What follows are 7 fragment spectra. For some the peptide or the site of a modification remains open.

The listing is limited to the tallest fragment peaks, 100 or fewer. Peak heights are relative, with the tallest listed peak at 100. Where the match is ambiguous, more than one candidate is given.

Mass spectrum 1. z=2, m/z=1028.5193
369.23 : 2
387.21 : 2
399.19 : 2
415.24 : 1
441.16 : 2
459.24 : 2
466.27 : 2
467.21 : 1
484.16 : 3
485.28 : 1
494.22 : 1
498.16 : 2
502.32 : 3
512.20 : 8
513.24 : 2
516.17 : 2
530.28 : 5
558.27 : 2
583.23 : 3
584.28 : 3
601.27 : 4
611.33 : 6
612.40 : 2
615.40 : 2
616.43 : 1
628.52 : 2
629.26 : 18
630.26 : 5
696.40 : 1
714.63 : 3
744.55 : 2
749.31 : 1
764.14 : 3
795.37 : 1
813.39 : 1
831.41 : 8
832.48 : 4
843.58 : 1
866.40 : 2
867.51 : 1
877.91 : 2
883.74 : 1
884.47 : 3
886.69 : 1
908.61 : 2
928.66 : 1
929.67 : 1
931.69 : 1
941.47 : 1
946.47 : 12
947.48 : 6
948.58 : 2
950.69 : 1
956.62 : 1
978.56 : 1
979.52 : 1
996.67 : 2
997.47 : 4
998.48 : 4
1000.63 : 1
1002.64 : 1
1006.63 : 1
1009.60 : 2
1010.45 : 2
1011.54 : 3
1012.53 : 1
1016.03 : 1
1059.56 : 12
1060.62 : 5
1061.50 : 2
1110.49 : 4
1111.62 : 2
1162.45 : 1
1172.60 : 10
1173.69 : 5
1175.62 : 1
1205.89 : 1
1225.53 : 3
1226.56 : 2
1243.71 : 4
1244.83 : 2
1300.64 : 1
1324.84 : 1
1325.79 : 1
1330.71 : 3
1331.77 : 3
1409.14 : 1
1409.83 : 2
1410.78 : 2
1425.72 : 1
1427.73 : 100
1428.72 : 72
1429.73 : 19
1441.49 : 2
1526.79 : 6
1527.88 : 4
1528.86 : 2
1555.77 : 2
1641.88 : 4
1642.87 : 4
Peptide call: AN(deam)DIDVPSALIDSEIDVLR
Conf.: 95%
Fragment matches: y(4) = 502.32; b(5)-H2O = 512.20; a(6) = 601.27; b(6)-H2O = 611.33; b(6)-H2O 13C = 612.40; y(5) = 615.40; y(5) 13C = 616.43; b(6) = 629.26; b(6) 13C = 630.26; y(14)²⁺ = 764.14; y(7) = 831.41; y(7) 13C = 832.48; b(9)-H2O = 866.40; b(9)-H2O 13C = 867.51; b(9) = 884.47; y(8) = 946.47; y(8) 13C = 947.48; b(10) = 997.47; y(9) = 1059.56; y(9) 13C = 1060.62; b(11) = 1110.49; b(11) 13C = 1111.62; y(10) = 1172.60; y(10) 13C = 1173.69; b(12) = 1225.53; b(12) 13C = 1226.56; y(11) = 1243.71; y(11) 13C = 1244.83; y(12) = 1330.71; y(13)-H2O = 1409.83; y(13) = 1427.73; y(13) 13C = 1428.72; y(15) = 1641.88; y(15) 13C = 1642.87

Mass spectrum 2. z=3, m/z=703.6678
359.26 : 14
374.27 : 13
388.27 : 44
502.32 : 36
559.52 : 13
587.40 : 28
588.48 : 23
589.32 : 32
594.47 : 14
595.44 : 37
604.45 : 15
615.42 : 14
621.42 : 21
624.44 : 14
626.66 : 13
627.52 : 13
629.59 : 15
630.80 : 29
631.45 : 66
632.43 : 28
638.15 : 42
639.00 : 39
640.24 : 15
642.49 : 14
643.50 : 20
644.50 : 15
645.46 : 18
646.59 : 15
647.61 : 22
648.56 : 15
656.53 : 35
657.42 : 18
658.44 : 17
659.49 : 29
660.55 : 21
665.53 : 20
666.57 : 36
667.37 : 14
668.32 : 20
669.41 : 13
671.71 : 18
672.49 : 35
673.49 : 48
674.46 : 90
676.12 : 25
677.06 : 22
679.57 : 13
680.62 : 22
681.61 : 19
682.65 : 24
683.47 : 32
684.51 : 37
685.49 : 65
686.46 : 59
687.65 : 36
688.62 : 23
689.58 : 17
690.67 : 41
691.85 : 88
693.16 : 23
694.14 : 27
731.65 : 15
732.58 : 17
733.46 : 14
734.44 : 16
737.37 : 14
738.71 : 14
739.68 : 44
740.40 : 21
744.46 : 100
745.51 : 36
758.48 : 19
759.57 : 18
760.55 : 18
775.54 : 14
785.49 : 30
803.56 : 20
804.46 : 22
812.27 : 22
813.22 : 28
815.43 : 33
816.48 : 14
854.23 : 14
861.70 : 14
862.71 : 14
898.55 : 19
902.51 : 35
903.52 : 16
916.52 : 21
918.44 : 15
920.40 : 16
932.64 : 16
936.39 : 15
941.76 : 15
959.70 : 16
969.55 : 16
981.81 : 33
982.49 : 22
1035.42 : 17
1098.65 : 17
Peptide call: ATDDGETM(ox)VVTASAIEQNLK
Conf.: 99%
Fragment matches: y(3) = 374.27; y(4) = 502.32; y(11)²⁺ = 587.40; b(6) = 589.32; b(12)-H2O²⁺ = 595.44; b(12)²⁺ = 604.45; y(5) = 631.45; y(5) 13C = 632.43; b(14)-H2O²⁺ = 674.46; b(14)²⁺ = 683.47; b(15)²⁺ = 739.68; y(6) = 744.46; y(6) 13C = 745.51; b(16)²⁺ = 804.46; y(7) = 815.43; y(7) 13C = 816.48; y(16)²⁺ = 854.23; y(8) = 902.51; y(8) 13C = 903.52; b(9) = 936.39; b(19)²⁺ = 981.81; b(10) = 1035.42

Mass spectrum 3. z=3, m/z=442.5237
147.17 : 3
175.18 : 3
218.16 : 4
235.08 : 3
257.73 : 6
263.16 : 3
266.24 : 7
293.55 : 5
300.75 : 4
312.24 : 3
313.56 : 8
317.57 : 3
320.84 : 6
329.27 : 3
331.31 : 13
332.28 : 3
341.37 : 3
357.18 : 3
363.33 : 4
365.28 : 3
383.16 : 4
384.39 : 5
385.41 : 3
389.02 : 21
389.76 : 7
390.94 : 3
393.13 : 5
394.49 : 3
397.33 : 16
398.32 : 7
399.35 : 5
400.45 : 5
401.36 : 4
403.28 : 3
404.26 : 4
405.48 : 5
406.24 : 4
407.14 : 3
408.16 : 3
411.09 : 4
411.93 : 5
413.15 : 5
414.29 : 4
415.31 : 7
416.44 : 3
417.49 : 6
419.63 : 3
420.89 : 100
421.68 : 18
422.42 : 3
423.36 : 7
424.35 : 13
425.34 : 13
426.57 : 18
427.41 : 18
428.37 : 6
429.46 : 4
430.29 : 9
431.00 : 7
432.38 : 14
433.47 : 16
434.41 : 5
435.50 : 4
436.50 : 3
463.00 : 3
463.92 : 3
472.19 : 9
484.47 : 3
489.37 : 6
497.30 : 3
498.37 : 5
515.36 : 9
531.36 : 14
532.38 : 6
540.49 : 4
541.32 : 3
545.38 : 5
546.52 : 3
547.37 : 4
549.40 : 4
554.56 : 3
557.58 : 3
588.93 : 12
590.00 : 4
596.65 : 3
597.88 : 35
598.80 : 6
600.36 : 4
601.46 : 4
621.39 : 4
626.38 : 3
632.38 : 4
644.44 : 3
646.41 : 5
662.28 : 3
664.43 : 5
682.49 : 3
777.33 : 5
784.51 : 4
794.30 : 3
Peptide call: MDHFMDW(diox)LAK
Conf.: 90%
Fragment matches: y(1) = 147.17; y(2) = 218.16; y(3) = 331.31; y(7)²⁺ = 472.19; y(4) = 549.40; y(9)-H2O²⁺ = 588.93; y(9)²⁺ = 597.88; b(5) = 662.28; y(5) = 664.43

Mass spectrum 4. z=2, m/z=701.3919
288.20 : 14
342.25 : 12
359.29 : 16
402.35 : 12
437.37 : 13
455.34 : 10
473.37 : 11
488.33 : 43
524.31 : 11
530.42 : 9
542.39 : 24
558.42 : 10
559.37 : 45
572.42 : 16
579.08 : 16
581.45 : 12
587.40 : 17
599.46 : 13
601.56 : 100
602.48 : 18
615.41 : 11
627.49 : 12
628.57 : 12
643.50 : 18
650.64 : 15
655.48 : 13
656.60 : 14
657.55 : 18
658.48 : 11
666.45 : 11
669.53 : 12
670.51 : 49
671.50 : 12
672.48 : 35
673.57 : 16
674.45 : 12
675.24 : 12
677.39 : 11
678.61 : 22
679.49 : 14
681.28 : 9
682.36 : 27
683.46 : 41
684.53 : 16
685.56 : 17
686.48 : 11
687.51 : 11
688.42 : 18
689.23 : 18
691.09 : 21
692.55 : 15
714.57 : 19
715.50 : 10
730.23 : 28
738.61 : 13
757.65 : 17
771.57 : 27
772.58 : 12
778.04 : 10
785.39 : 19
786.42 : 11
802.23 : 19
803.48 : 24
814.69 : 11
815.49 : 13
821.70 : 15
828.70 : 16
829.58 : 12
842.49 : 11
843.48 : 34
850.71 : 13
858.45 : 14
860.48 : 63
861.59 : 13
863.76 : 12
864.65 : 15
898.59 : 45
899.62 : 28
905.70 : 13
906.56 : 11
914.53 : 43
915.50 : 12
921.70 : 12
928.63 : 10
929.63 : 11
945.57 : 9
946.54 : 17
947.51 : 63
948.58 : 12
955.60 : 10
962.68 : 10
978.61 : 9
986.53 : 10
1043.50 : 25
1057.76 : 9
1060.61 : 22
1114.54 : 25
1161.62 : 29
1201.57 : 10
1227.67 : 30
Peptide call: (+26)-TLTLSGMLAEAIR
Conf.: 90%
Fragment matches: y(2) = 288.20; b(3) = 342.25; y(3) = 359.29; y(7)²⁺ = 402.35; b(4)-H2O = 437.37; b(4) = 455.34; y(4) = 488.33; b(5)-H2O = 524.31; b(5) = 542.39; y(5) = 559.37; y(6) = 672.48; y(6) 13C = 673.57; precursor-H2O²⁺ = 692.55; y(7) = 803.48; y(8)-H2O = 842.49; b(8) = 843.48; y(8) = 860.48; y(8) 13C = 861.59; b(9) = 914.53; b(9) 13C = 915.50; y(9) = 947.51; y(9) 13C = 948.58; y(10) = 1060.61; b(11) = 1114.54; y(11) = 1161.62; b(12) = 1227.67

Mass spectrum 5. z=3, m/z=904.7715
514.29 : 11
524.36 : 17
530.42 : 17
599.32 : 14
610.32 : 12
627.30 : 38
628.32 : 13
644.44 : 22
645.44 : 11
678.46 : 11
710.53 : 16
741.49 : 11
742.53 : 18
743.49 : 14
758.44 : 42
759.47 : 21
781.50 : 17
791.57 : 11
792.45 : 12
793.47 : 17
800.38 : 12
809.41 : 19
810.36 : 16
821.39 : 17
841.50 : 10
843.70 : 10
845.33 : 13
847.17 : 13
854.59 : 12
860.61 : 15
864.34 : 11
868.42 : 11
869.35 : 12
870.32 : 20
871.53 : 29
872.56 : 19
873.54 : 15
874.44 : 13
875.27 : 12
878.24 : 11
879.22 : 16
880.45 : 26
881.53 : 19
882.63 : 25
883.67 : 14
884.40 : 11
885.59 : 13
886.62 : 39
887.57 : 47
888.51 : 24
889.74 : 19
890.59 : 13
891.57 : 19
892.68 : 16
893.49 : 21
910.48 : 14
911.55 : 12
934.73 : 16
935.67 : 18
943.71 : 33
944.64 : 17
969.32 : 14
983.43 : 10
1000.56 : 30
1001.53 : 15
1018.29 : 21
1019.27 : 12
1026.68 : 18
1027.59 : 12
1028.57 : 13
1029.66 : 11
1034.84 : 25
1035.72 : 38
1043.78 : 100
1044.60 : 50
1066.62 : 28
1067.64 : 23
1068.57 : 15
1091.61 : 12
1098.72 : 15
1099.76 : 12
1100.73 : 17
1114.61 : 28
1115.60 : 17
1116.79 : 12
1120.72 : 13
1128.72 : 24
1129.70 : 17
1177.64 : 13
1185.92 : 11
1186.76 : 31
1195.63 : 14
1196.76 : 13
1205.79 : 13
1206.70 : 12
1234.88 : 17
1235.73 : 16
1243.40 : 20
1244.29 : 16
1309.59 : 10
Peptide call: (ac)-NANDGISIAQTTEGALNEINNNLQR
Conf.: 80%
Fragment matches: b(5) = 514.29; y(4) = 530.42; b(6)-NH3 = 610.32; b(6) = 627.30; b(6) 13C = 628.32; y(5) = 644.44; y(5) 13C = 645.44; y(12)²⁺ = 678.46; y(6) = 758.44; y(6) 13C = 759.47; y(14)²⁺ = 793.47; b(8)-H2O = 809.41; y(7) = 871.53; y(7) 13C = 872.56; b(9)-H2O = 880.45; y(17)²⁺ = 943.71; y(8) = 1000.56; y(8) 13C = 1001.53; y(19)²⁺ = 1043.78; y(9) = 1114.61; y(9) 13C = 1115.60; y(21)²⁺ = 1128.72; b(23)²⁺ = 1205.79; y(23)²⁺ = 1243.40

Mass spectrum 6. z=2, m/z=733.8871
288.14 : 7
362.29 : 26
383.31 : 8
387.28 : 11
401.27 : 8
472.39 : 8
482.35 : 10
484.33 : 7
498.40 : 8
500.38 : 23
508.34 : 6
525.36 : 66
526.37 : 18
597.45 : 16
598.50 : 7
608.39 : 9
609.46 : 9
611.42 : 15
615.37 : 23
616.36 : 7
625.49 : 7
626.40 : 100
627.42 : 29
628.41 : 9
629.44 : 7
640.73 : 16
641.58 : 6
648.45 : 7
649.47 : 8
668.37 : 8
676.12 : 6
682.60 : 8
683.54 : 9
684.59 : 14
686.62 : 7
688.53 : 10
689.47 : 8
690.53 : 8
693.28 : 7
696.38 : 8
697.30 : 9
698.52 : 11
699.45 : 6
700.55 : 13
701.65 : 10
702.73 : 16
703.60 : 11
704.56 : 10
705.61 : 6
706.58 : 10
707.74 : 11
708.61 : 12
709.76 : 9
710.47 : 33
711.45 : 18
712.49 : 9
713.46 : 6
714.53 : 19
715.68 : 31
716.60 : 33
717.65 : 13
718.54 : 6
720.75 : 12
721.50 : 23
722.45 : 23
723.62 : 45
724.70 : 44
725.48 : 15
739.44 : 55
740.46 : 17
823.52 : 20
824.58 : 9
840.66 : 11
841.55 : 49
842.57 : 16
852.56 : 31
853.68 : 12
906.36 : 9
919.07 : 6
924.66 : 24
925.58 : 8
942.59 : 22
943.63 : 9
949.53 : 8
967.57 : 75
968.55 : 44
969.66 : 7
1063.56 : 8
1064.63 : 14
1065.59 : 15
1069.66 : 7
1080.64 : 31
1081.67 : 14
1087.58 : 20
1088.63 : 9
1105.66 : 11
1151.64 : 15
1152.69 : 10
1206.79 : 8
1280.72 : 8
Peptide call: VSQ(deam)ALDILTYTNK
Conf.: 98%
Fragment matches: a(3) = 288.14; y(3) = 362.29; b(4) = 387.28; a(5) = 472.39; b(5)-H2O = 482.35; y(8)²⁺ = 484.33; b(5) = 500.38; y(4)-NH3 = 508.34; y(4) = 525.36; y(4) 13C = 526.37; b(6)-H2O = 597.45; b(6)-H2O 13C = 598.50; y(5)-H2O = 608.39; b(6) = 615.37; b(6) 13C = 616.36; y(5) = 626.40; y(5) 13C = 627.42; y(12)²⁺ = 684.59; b(7)-H2O = 710.47; y(6)-H2O = 721.50; y(6)-NH3 = 722.45; y(6) = 739.44; y(6) 13C = 740.46; b(8)-H2O = 823.52; b(8)-H2O 13C = 824.58; b(8) = 841.55; b(8) 13C = 842.57; y(7) = 852.56; y(7) 13C = 853.68; b(9)-H2O = 924.66; b(9) = 942.59; b(9) 13C = 943.63; y(8)-H2O = 949.53; y(8) = 967.57; y(8) 13C = 968.55; y(9)-NH3 = 1063.56; y(9) = 1080.64; y(9) 13C = 1081.67; b(10)-H2O = 1087.58; b(10) = 1105.66; y(10) = 1151.64; y(10) 13C = 1152.69; b(11) = 1206.79; y(11) = 1280.72

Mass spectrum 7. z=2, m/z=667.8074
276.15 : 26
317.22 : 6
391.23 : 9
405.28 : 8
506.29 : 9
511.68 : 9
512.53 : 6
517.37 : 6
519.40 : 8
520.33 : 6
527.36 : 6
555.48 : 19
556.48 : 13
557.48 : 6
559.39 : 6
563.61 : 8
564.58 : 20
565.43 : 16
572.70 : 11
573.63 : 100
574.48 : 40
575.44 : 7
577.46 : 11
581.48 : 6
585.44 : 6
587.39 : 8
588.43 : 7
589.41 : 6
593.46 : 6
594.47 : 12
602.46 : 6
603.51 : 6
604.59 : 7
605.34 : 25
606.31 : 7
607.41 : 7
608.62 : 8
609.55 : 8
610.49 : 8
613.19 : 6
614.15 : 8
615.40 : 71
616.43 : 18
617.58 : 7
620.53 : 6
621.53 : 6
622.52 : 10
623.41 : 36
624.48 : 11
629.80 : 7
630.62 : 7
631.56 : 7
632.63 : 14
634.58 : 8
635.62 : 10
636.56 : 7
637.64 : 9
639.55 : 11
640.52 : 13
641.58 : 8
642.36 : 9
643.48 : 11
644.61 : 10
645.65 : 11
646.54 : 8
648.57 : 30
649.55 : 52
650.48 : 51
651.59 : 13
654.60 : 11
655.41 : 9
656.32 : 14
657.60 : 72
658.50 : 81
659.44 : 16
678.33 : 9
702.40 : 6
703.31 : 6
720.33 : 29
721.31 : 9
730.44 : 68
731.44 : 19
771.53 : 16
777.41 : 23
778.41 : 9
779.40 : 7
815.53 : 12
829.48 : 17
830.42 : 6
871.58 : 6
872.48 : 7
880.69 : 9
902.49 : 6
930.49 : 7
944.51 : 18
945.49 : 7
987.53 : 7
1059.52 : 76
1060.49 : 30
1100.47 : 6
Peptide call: FQN(deam)DVDPIETR
Conf.: 75%
Could also be: FQ(deam)NDVDPIETR, probability 20%
Fragment matches (first sequence): b(2) or y(2) = 276.15; b(3) = 391.23; y(3) = 405.28; b(4) = 506.29; y(10)²⁺ = 594.47; b(5) = 605.34; b(5) 13C = 606.31; y(5) = 615.40; y(5) 13C = 616.43; precursor-H2O²⁺ = 658.50; b(6)-H2O = 702.40; b(6)-NH3 = 703.31; b(6) = 720.33; b(6) 13C = 721.31; y(6) = 730.44; y(6) 13C = 731.44; y(7) = 829.48; y(7) 13C = 830.42; a(8) = 902.49; b(8) = 930.49; y(8) = 944.51; y(8) 13C = 945.49; y(9) = 1059.52; y(9) 13C = 1060.49

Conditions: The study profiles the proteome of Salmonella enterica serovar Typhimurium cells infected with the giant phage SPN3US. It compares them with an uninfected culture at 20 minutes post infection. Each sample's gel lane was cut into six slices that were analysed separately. Digestion was done with trypsin. Tandem mass spectra were obtained on LTQ Orbitrap Velos. The fragment scans are low resolution (about ±0.5 m/z).